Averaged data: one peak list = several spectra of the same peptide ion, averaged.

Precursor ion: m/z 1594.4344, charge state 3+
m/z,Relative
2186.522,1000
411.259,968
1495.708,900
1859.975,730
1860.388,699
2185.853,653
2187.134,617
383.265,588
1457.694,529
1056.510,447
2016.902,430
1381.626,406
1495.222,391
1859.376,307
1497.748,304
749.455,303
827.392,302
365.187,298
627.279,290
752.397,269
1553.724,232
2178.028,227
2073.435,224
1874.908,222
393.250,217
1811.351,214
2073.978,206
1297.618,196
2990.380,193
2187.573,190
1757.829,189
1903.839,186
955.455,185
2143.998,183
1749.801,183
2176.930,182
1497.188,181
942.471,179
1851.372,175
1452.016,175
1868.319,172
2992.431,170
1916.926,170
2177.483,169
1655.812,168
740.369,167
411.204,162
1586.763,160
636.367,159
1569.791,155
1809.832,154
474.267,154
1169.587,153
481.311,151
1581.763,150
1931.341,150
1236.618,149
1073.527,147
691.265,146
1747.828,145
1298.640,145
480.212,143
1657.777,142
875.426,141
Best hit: SPLLPQLGLGADYTYSN[Deamidated]GYRDAN[Deamidated]GINSNATSASLQLTQSIFDMSK, probability 0.45; alternatively SPLLPQLGLGADYTYSN[Deamidated]GYRDANGINSN[Deamidated]ATSASLQLTQSIFDMSK, probability 0.25; alternatively SPLLPQLGLGADYTYSN[Deamidated]GYRDANGIN[Deamidated]SNATSASLQLTQSIFDMSK, probability 0.15
Localization is not certain.
Labelled peaks for the leading candidate:
y3 365.187
a4 383.265
b4-18 393.250
b4 411.259
y4 480.212
y5 627.279
b6 636.367
y6 740.369
b7 749.455
y7 827.392
y8 955.455
y9 1056.510
y10 1169.587
y11 1297.618
y25-18(2+) 1298.640
y28(2+) 1495.708
y13 1497.748
y15 1655.812
y34-17(2+) 1859.376
y38(2+) 2016.902
y39(2+) 2073.435
y41-17(2+) 2177.483
y28 2990.380

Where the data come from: The sample was prepared from Escherichia coli. The spectra were recorded with HCD fragmentation.